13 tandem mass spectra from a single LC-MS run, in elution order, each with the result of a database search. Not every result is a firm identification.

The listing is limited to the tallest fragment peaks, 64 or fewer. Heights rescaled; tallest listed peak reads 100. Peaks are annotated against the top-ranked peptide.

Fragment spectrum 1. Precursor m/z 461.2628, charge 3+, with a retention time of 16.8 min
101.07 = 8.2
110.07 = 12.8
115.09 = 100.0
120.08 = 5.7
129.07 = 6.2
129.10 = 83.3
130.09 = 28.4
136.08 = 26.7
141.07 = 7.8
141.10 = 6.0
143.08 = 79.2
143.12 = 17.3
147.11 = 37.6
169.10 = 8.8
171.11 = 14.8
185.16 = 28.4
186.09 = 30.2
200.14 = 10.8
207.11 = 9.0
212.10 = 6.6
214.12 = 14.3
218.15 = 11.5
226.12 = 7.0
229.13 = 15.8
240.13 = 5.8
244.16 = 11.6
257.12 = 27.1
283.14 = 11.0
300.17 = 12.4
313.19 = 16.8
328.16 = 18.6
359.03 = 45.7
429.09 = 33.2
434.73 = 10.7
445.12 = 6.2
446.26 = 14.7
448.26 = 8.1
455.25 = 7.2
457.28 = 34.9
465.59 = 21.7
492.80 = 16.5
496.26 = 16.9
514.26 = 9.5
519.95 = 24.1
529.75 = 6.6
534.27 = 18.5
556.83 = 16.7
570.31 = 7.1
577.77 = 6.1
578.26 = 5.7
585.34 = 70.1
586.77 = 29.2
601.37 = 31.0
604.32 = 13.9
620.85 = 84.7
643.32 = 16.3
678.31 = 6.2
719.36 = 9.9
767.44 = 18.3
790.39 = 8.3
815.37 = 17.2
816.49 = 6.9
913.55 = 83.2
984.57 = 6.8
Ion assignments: y1 +K at 147.11, y6 at 601.37, y8 +SK at 816.49, y9 +P at 913.55, y9 2+ at 457.28, y10 2+ +A at 492.80, y12 2+ +GA at 556.83, y13 2+ +G at 585.34, y14 2+ +A at 620.85, y1-H2O at 129.10, y1-NH3 at 130.09, int AGG at 186.09, int AAP at 240.13, int AGGA at 257.12, int PSK at 313.19
What it could be:
#1 [+42.0106]-VAGGAAPSKPASAKK (probable)
Modifications: acetylation on the N-terminus; Share of listed intensity explained: 41%; Stretches of unproven order: G4-A5, S8-K9, P10-K14

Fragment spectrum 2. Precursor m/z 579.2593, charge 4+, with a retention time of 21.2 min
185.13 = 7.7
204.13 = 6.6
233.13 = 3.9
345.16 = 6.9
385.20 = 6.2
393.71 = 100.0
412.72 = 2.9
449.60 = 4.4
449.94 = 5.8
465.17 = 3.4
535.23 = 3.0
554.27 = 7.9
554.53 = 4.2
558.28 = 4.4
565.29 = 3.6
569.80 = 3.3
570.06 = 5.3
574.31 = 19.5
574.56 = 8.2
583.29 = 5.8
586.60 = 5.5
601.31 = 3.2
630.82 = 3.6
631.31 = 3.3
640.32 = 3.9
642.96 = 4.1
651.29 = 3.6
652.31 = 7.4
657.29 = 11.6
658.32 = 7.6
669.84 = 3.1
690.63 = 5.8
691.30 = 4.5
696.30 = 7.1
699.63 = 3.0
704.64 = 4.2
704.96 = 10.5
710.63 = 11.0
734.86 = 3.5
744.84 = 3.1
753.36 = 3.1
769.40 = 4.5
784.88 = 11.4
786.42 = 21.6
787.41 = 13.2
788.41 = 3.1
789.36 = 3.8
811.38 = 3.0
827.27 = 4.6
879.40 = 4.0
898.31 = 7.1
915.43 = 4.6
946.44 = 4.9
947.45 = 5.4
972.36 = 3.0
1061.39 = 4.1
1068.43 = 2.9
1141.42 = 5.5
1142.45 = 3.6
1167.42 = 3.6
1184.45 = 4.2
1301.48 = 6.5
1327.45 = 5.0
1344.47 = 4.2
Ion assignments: y2 +GK at 204.13, y7 at 786.42, y7 2+ at 393.71, y12 2+ at 630.82, y15 2+ +DSD at 789.36, y18 3+ +PDH at 642.96, y19 3+ +C[+57.0215] at 696.30, b10 at 1141.42, y7-NH3 at 769.40, y7-NH3 2+ at 385.20, int PDHD at 465.17, int PRNSQ at 583.29, int PRNSQG at 640.32
What it could be:
#1 [+43.0058]-ALC[+57.0215]PDHDSDSSGKDPRNSQGK (probable)
#2 ALC[+57.0215]PDHDSDSSGK[+43.0058]DPRNSQGK (unlikely)
These differ only in where the modification sits.
Modifications: carbamylation on the N-terminus and carbamidomethylation on C3; Share of listed intensity explained: 38%; Stretches of unproven order: A1-L2, P4-H6, D7-D9, S11-D14, P15-Q19, G20-K21

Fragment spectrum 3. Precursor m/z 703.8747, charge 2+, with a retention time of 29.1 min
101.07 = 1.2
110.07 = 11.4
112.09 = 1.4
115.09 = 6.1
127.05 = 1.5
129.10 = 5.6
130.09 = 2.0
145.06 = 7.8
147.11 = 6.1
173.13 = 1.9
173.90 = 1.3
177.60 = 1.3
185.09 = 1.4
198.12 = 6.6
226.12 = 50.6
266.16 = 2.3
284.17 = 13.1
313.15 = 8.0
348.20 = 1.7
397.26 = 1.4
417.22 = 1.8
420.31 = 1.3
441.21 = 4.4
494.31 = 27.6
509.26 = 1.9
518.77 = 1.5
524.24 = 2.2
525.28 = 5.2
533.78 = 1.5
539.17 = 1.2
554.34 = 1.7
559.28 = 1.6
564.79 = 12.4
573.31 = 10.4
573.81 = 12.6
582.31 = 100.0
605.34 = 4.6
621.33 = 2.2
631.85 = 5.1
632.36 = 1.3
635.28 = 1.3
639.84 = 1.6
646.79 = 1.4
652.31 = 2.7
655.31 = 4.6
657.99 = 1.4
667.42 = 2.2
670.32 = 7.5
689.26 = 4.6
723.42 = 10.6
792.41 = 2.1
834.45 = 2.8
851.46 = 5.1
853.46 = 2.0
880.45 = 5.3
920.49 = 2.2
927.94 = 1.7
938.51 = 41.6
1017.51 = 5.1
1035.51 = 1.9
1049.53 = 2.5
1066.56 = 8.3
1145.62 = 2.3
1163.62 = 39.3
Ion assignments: y1 +K at 147.11, y2 +H at 284.17, y3 +L at 397.26, y4 +P at 494.31, y6 +TQ at 723.42, y8 +SQ at 938.51, y9 +Q at 1066.56, y9 2+ at 533.78, y10 +P at 1163.62, y10 2+ at 582.31, y11 2+ +V at 631.85, b1 +[+43.0058]-T at 145.06, y1-H2O at 129.10, y1-NH3 at 130.09, y2-H2O at 266.16, y5-NH3 at 605.34, y7-NH3 at 834.45, y8-H2O at 920.49, y9-NH3 2+ at 525.28, y10-H2O 2+ at 573.31, b2-H2O at 226.12, int PQS at 313.15, int PLH at 348.20, int PQSQ at 441.21, int PQSQTQ at 670.32, imm. Q at 101.07, imm. H at 110.07, y10-H2O 2+ iso1 at 573.81
What it could be:
#1 [+43.0058]-TVPQSQTQPLHK (confident)
Modifications: carbamylation on the N-terminus; Share of listed intensity explained: 80%; Stretches of unproven order: S5-Q6, T7-Q8

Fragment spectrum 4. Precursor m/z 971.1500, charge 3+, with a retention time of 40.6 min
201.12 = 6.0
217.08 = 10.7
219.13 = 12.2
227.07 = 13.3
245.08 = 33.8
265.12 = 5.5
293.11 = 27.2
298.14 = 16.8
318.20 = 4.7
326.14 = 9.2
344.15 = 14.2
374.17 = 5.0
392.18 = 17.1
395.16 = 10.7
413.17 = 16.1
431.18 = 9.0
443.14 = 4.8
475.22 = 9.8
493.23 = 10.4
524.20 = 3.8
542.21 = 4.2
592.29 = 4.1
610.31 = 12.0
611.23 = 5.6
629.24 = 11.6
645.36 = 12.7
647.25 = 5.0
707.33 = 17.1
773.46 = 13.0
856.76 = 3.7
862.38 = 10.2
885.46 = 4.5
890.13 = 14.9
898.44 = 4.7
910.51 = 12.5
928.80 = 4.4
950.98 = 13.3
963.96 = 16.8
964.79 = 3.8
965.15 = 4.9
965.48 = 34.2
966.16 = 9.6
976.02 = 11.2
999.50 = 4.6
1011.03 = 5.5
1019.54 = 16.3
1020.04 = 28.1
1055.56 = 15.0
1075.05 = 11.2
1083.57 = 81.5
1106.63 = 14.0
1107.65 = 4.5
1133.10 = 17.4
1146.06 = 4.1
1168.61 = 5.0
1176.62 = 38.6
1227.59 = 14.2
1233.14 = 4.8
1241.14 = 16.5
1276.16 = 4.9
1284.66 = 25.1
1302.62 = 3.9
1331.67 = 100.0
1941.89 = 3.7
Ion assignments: y5 at 645.36, y6 +K at 773.46, y7 +H at 910.51, y9 +PV at 1106.63, y16 2+ at 976.02, y17 2+ +S at 1019.54, y19 2+ +GA at 1083.57, y20 2+ +V at 1133.10, y21 2+ +S at 1176.62, y22 2+ +E at 1241.14, y23 2+ +S at 1284.66, b2 +ED at 245.08, b3 +V at 344.15, b4 +S at 431.18, b6 +ES at 647.25, y17-NH3 2+ at 1011.03, y19-NH3 2+ at 1075.05, b2-H2O at 227.07, b3-H2O at 326.14, b4-H2O at 413.17, b5-H2O at 542.21, b6-H2O at 629.24, a2 at 217.08, parent-H2O 3+ at 965.15, parent-NH3 3+ at 965.48, y17 2+ iso1 at 1020.04
What it could be:
#1 EDVSESVGASGQRPVFC[+57.0215]PVHKQEQLK (probable)
Modifications: carbamidomethylation on C17; Share of listed intensity explained: 53%; Stretches of unproven order: E1-D2, G8-A9, G11-C17, P18-V19, Q22-K26

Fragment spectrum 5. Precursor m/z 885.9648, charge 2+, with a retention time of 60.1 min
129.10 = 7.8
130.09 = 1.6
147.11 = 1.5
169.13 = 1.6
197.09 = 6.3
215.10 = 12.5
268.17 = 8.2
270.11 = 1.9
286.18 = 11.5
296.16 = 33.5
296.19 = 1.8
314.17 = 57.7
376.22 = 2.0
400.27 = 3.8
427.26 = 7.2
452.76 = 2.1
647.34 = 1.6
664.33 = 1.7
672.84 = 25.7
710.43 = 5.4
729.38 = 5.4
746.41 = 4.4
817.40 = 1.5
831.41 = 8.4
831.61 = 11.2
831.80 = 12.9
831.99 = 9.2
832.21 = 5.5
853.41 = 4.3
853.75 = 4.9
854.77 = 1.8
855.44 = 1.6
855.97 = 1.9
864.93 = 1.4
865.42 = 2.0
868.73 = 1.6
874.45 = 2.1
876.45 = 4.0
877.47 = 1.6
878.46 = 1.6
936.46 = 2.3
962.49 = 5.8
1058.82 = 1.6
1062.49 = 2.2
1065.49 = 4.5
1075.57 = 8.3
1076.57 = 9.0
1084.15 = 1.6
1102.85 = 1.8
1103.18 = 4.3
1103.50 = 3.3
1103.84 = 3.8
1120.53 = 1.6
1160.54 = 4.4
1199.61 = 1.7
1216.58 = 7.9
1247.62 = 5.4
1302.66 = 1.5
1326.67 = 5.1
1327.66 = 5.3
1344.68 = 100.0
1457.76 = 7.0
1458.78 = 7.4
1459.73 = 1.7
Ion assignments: y1 +K at 147.11, y3 +TQ at 376.22, y5 +RD at 647.34, y6 +V at 746.41, y8 +SE at 962.49, y9 +L at 1075.57, y11 +GD at 1247.62, y12 +P at 1344.68, y12 2+ at 672.84, y13 +I at 1457.76, y13 2+ at 729.38, b2 +[+42.0106]-AT at 215.10, b3 +V at 314.17, b4 +I at 427.26, y1-H2O at 129.10, y1-NH3 at 130.09, y12-H2O at 1326.67, y12-NH3 at 1327.66, y12-NH3 2+ at 664.33, b2-H2O at 197.09, b3-H2O at 296.16, b9-H2O at 878.46, a3 at 286.18, int IPG at 268.17, int PGD at 270.11, y9 iso1 at 1076.57
What it could be:
#1 [+42.0106]-ATVIPGDLSEVRDTQK (confident)
Modifications: acetylation on the N-terminus; Share of listed intensity explained: 70%; Stretches of unproven order: A1-T2, G6-D7, S9-E10, R12-D13, T14-Q15

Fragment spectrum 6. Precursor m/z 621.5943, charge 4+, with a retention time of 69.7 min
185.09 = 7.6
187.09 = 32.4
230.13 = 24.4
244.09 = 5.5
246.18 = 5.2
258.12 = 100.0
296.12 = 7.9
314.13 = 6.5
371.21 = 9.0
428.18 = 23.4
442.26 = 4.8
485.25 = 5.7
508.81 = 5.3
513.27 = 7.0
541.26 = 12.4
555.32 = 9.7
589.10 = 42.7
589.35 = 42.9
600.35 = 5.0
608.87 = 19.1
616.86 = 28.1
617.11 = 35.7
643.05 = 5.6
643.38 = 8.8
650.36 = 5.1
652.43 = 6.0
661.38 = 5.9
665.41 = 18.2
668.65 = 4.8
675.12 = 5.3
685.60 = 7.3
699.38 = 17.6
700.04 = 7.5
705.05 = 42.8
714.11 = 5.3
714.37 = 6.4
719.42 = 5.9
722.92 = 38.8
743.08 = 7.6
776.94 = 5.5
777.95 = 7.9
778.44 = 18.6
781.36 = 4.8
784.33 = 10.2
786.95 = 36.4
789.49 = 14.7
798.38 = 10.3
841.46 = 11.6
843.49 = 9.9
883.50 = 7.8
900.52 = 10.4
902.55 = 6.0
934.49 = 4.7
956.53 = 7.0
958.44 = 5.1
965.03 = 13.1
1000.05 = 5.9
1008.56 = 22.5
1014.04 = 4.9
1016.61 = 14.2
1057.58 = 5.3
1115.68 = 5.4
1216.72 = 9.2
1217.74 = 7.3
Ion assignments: y2 +VK at 246.18, y5 +RLH at 652.43, y6 +H at 789.49, y8 +NI at 1016.61, y8 2+ at 508.81, y9 +V at 1115.68, y10 +T at 1216.72, y10 2+ at 608.87, y11 2+ +I at 665.41, y12 2+ +D at 722.92, y13 2+ +Q at 786.95, y14 2+ +I at 843.49, y15 2+ +N at 900.52, y16 2+ +E at 965.03, y17 2+ +S at 1008.56, y18 3+ +P at 705.05, b2 +AW at 258.12, b3 +I at 371.21, b7 at 798.38, y13-H2O 2+ at 777.95, y13-NH3 2+ at 778.44, y16-NH3 2+ at 956.53, a2 at 230.13, int PS at 185.09, int EN at 244.09, int PSE-H2O at 296.12, int PSE at 314.13, int PSEN at 428.18, int PSENI at 541.26
What it could be:
#1 AWIPSENIQDITVNIHRLHVK (confident)
Modifications: none; Share of listed intensity explained: 57%; Stretches of unproven order: A1-W2, N14-I15, R17-H19, V20-K21

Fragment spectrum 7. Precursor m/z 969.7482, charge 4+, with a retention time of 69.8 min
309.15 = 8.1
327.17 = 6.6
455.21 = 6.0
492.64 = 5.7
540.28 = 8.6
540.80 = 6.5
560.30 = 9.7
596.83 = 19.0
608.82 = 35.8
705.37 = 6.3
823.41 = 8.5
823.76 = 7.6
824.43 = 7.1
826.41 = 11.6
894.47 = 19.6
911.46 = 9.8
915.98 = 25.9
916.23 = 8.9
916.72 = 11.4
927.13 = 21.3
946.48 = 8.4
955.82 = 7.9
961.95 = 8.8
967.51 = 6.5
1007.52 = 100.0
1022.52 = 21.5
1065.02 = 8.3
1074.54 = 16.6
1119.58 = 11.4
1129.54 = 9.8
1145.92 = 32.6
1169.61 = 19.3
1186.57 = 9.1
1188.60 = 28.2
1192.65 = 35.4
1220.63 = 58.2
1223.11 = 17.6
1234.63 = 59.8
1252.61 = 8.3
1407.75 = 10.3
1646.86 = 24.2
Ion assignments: y8 at 826.41, y11 +PPV at 1119.58, y11 2+ at 560.30, y12 2+ +P at 608.82, y16 2+ at 894.47, y18 2+ +PE at 1007.52, y19 2+ +D at 1065.02, y22 2+ +PIE at 1234.63, y22 3+ at 823.41, y34 3+ at 1220.63, b14 at 1407.75, int QTP at 327.17, int PIED at 455.21
What it could be:
#1 TNPGATLSMRPAPIPIEDPEWRQTPPPVSATSGTFR at M+1 (probable)
Modifications: none; Share of listed intensity explained: 46%; Stretches of unproven order: T1-N2, P3-I14, P15-E17, P19-E20, W21-T24, P26-V28, S29-R36

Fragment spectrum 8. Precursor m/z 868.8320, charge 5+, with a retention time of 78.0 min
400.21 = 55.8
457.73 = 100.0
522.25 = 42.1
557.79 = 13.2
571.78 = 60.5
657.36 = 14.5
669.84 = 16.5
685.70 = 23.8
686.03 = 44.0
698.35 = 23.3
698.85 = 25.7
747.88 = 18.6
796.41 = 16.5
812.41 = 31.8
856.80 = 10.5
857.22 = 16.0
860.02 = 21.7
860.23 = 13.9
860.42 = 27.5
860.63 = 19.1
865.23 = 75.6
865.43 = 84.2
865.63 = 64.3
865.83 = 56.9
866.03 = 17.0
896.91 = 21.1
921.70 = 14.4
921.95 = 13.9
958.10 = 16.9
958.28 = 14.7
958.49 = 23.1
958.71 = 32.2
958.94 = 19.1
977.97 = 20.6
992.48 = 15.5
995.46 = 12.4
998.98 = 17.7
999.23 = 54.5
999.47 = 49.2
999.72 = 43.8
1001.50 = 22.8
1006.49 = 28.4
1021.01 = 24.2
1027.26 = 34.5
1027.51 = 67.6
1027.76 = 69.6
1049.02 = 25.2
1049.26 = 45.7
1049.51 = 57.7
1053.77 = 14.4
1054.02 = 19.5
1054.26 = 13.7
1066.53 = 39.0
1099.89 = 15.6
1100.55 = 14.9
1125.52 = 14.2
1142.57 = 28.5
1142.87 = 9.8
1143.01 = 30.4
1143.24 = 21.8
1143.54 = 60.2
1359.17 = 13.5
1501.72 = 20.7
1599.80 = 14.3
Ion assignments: y5 at 657.36, y16 3+ at 685.70, y27 3+ at 1066.53, b6 2+ at 400.21, b7 2+ +D at 457.73, b8 2+ +E at 522.25, b9 +V at 1142.57, b9 2+ at 571.78, b11 2+ +PV at 669.84, b12 2+ +G at 698.35, b13 2+ +V at 747.88, b14 2+ +E at 812.41, b17 2+ +MAE at 977.97, b9-NH3 at 1125.52, parent-NH3 5+ at 865.23, y16 3+ iso1 at 686.03, b12 2+ iso1 at 698.85, parent-NH3 5+ iso1 at 865.43, parent-NH3 5+ iso2 at 865.63, parent-NH3 5+ iso3 at 865.83
What it could be:
#1 RKRNEDDEVPVGVEMAENTDNPLRC[+57.0215]PVRLYEFYLSK at M+1 (possible)
#2 RKRNEDDEVPVGVEMAEN[+0.9840]TDNPLRC[+57.0215]PVRLYEFYLSK (unlikely)
#3 RKRNEDDEVPVGVEMAENTDN[+0.9840]PLRC[+57.0215]PVRLYEFYLSK (unlikely)

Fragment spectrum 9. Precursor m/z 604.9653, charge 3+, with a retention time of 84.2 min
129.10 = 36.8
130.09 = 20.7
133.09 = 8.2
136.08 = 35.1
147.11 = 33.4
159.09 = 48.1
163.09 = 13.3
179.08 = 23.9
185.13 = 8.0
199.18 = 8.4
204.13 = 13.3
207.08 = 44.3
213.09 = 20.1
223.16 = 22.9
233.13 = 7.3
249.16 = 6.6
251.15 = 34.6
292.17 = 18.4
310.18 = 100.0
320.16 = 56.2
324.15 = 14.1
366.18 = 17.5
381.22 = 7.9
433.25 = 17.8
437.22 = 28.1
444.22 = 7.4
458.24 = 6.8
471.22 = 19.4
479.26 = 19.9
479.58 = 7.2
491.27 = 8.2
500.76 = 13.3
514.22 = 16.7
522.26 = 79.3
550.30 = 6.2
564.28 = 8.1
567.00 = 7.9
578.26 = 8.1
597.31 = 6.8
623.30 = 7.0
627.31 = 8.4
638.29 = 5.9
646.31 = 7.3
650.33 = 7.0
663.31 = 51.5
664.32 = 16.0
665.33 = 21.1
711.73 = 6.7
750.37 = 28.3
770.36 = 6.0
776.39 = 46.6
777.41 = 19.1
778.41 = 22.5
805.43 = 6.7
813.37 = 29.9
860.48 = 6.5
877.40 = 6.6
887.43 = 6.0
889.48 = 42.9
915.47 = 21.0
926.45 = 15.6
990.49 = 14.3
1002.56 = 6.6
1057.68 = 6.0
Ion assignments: y1 +K at 147.11, y2 +Y at 310.18, y4 +PD at 522.26, y6 +LD at 750.37, y7 +H at 887.43, y7 2+ at 444.22, y8 2+ +L at 500.76, y11 2+ +IAD at 650.33, y12 3+ +H at 479.58, b3 +[+43.0058]-FWH at 514.22, b4 +I at 627.31, b6 +AD at 813.37, b7 +L at 926.45, b10 2+ +HLD at 646.31, y1-H2O at 129.10, y1-NH3 at 130.09, y2-H2O at 292.17, a1 at 163.09, int DLH at 366.18, int DLHL at 479.26, imm. Y at 136.08, imm. W at 159.09
What it could be:
#1 [+43.0058]-FWHIADLHLDPDYK (confident)
Modifications: carbamylation on the N-terminus; Share of listed intensity explained: 45%; Stretches of unproven order: F1-W2, A5-D6, L9-D10, P11-D12

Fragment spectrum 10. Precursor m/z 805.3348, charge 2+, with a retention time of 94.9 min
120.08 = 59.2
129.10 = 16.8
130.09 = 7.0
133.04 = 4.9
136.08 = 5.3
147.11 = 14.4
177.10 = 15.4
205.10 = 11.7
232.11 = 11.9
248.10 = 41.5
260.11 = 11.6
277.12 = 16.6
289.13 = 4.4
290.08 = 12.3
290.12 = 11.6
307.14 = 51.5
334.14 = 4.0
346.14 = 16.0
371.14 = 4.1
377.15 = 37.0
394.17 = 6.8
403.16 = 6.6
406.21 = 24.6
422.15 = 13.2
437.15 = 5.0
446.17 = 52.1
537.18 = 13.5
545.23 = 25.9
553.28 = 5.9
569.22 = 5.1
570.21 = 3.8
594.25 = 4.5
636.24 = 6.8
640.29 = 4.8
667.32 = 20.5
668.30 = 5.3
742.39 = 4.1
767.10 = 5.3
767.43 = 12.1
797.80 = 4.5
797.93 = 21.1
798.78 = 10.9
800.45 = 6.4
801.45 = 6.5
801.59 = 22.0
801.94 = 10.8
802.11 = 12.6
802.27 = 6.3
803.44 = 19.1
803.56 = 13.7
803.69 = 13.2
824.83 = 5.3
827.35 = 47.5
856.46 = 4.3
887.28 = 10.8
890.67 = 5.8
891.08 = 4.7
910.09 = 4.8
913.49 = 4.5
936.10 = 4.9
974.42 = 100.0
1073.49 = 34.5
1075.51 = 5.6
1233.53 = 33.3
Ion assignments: y1 +K at 147.11, y2 +C[+57.0215] at 307.14, y3 +V at 406.21, y4 +F at 553.28, y5 +N at 667.32, y6 +C[+57.0215] at 827.35, y7 +F at 974.42, y8 +V at 1073.49, y9 +C[+57.0215] at 1233.53, b2 +[+43.0058]-GF at 248.10, b3 +E at 377.15, b4 +C[+57.0215] at 537.18, b5 +V at 636.24, y1-H2O at 129.10, y1-NH3 at 130.09, y2-H2O at 289.13, y2-NH3 at 290.12, int C[+57.0215]V-CO at 232.11, int C[+57.0215]V at 260.11, int FE at 277.12, int EC[+57.0215] at 290.08, int FC[+57.0215]N at 422.15, int FEC[+57.0215] at 437.15, int FC[+57.0215]NF at 569.22, imm. F at 120.08, imm. C(cam) at 133.04
What it could be:
#1 [+43.0058]-GFEC[+57.0215]VFC[+57.0215]NFVC[+57.0215]K (confident)
Modifications: carbamylation on the N-terminus, carbamidomethylation on C4, carbamidomethylation on C7 and carbamidomethylation on C11; Share of listed intensity explained: 61%; Stretches of unproven order: G1-F2

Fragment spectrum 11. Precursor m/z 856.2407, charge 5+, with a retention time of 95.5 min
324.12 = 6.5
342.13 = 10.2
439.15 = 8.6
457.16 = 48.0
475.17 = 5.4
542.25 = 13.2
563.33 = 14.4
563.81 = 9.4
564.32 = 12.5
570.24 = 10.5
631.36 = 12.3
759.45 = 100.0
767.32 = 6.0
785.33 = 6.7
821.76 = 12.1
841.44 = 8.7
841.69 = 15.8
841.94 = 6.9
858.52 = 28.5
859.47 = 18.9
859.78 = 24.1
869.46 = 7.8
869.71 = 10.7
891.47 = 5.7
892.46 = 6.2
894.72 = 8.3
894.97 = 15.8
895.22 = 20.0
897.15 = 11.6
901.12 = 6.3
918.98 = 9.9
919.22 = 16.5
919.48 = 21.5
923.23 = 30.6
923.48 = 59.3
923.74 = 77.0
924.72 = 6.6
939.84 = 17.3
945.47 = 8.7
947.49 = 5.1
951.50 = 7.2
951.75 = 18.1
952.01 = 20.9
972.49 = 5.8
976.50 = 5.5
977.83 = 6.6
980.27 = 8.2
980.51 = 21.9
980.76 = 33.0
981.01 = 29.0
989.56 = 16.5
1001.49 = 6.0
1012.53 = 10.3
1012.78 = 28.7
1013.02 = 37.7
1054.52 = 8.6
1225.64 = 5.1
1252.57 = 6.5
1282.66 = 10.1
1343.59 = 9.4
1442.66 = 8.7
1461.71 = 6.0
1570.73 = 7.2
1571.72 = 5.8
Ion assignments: y4 at 563.33, y6 +PV at 759.45, y7 +V at 858.52, y8 +M at 989.56, y9 2+ +H at 563.81, y21 3+ at 821.76, y23 3+ +IL at 897.15, y24 3+ +Q at 939.84, b4 at 475.17, b3-H2O at 342.13, b4-H2O at 457.16, b5-H2O at 570.24, b7-H2O at 785.33, b9-H2O at 1054.52, b11-H2O at 1343.59, b12-H2O at 1442.66, b13-H2O at 1570.73, b13-NH3 at 1571.72, b16-H2O 2+ at 972.49
What it could be:
#1 ETEDINTLREC[+57.0215]VQILFNSRYAEALGLDHMVPVPYRK (probable)
Modifications: carbamidomethylation on C11; Share of listed intensity explained: 32%; Stretches of unproven order: E1-D4, I5-V12, F16-D27, P31-V32, P33-K36

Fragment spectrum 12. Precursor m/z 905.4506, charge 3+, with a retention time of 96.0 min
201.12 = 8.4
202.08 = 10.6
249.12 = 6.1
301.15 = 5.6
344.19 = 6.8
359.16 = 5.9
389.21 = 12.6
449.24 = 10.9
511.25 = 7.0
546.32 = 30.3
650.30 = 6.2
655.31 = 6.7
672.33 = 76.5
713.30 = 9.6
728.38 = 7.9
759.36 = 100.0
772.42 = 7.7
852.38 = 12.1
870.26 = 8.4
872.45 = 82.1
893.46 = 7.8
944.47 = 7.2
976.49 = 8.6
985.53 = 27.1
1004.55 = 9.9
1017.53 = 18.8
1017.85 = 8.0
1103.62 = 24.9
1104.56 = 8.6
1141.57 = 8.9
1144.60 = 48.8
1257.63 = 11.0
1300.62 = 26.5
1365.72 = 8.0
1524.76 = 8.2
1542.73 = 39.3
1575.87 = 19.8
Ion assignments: y3 +NQK at 389.21, y6 +PAD at 672.33, y7 +S at 759.36, y8 +I at 872.45, y9 +L at 985.53, b2 +FT at 249.12, b4 +LS at 449.24, b12 at 1300.62, b14 +IE at 1542.73, y6-NH3 at 655.31, b3-H2O at 344.19, int LS at 201.12
What it could be:
#1 FTLSPEDQGPLDIEWLISPADNQK at M+1 (probable)
Modifications: none; Share of listed intensity explained: 57%; Stretches of unproven order: F1-T2, L3-S4, P5-D12, I13-E14, P19-D21, N22-K24

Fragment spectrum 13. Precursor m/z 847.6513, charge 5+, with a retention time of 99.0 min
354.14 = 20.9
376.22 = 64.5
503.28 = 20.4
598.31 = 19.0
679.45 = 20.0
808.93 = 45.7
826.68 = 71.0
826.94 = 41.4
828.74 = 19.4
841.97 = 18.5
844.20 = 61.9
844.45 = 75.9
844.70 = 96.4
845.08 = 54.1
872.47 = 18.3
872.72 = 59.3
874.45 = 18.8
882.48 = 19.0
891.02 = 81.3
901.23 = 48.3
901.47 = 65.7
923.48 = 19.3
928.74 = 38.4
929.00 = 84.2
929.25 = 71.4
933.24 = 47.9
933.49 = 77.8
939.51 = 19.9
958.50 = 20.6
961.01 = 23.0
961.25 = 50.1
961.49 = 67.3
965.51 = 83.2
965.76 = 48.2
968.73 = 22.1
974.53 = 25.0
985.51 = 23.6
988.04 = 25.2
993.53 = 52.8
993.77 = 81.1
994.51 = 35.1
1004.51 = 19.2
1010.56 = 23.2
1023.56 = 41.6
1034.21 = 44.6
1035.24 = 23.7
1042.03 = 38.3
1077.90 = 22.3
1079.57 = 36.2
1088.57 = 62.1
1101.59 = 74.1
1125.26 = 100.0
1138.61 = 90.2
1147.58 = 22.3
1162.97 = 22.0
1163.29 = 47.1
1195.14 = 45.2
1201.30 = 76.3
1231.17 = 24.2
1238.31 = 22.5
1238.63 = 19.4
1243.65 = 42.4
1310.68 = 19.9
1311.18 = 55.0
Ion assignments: y4 at 503.28, y17 2+ at 988.04, y18 2+ +A at 1023.56, y20 2+ +TE at 1138.61, y21 2+ +L at 1195.14, y23 2+ +C[+57.0215]A at 1310.68, y28 3+ at 1077.90, y29 3+ +A at 1101.59, y30 3+ +A at 1125.26, y31 3+ +L at 1162.97, y33 3+ +QN at 1243.65, b3 +VYL at 376.22, y14-NH3 2+ at 808.93, y15-H2O 2+ at 872.47, y19-NH3 2+ at 1079.57, b9-NH3 at 985.51, y23 2+ iso1 at 1311.18
What it could be:
#1 VYLEQNLAAQDRVLC[+57.0215]ALTEANVQYAAVRRVLSDLDQK at M+1 (probable)
Modifications: carbamidomethylation on C15; Share of listed intensity explained: 26%; Stretches of unproven order: V1-L3, Q5-N6, Q10-L14, C15-A16, T18-E19, N21-D33, L34-K37

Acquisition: Sample origin: Homo sapiens. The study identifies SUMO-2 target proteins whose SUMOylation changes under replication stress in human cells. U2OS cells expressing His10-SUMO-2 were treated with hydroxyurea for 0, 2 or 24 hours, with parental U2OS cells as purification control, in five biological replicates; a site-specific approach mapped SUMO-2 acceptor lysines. Sample conditions: strain: U2OS; treatment: untreated; time: 0 h; extract: His10-SUMO-2 conjugate purification (denaturing). Proteolysis was carried out with trypsin. Fragmentation by HCD.